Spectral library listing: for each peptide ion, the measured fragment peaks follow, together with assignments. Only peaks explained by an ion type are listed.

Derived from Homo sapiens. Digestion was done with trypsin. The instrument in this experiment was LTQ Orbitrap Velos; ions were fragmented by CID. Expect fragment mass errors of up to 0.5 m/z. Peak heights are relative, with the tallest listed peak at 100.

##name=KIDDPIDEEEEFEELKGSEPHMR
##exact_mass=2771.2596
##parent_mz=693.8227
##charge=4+
472.2 ... 45 b4
540.2 ... 27 y4
569.2 ... 22 b5
656.7 ... 35 y11²⁺
657.6 ... 44 b11²⁺
730.6 ... 85 y12²⁺ or b12²⁺
768.0 ... 78 y19³⁺
794.8 ... 30 y13²⁺
795.7 ... 40 b13²⁺
844.6 ... 22 y21³⁺
859.8 ... 100 b14²⁺ or y14²⁺
924.1 ... 41 y15²⁺
926.4 ... 25 b8
1046.3 ... 79 y17²⁺
Certainty: 99%